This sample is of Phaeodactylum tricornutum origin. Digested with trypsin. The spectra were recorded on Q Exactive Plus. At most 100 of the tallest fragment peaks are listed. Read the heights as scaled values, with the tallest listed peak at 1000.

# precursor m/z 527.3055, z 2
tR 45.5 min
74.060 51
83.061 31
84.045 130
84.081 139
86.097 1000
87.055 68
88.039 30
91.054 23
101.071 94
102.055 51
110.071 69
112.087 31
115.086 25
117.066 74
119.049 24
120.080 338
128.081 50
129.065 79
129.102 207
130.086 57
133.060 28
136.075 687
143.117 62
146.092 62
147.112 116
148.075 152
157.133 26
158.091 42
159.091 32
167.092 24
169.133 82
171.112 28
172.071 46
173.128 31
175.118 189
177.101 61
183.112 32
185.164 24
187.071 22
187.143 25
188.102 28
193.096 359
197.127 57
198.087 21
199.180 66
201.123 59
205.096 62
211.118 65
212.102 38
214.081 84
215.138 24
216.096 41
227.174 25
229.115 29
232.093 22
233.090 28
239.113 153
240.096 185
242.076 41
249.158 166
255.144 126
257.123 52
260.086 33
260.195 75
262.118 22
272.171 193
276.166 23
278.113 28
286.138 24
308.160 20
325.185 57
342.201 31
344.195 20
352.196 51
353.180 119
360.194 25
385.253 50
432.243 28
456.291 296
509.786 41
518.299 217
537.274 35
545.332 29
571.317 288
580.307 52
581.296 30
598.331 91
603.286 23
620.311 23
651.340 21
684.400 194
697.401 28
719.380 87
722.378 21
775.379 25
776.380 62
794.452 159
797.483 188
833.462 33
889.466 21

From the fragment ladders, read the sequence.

The precursor m/z of 527.3055 at charge 2+ translates to a neutral mass of 1052.596 Da.

The y ions, taken from the C-terminus, build up from water plus a proton (19.018):
y1 175.118: +156.100 = R
y2 272.171: +97.053 = P
y3 385.253: +113.082 = L/I
y4 456.291: +71.038 = A
y5 571.317: +115.026 = D
y6 684.400: +113.083 = L/I
y7 797.483: +113.083 = L/I
MH+ exceeds the last y ion by 256.12, corresponding to maybe Q + Q

From these steps alone: <gap 256.12>LLDALPR. Each L may be isoleucine.

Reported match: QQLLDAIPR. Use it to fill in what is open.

Gap 256.12 -> QQ (256.117)
The whole peptide comes to 1052.598 Da, against 1052.596 measured.

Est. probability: 0.99
Assigned peaks: 86.097 is Imm-L/I; 456.291 is y4; 571.317 is y5; 518.299 is p-H2O²⁺; 684.400 is y6; 272.171 is y2; 175.118 is y1; 797.483 is y7; 240.096 is b2-NH3; 239.113 is b2-H2O; 84.045 is Imm-Q-NH3; 255.144 is y2-NH3; 353.180 is b3-NH3; 101.071 is a1; 199.180 is internal-LL-CO; 580.307 is b5-H2O; 257.123 is b2; 352.196 is b3-H2O; 385.253 is y3; 158.091 is y1-NH3; 342.201 is internal-LLD; 112.087 is Imm-R-NH3; 581.296 is b5-NH3; 88.039 is Imm-D; 227.174 is internal-LL; 187.071 is internal-DA; 651.340 is b6-H2O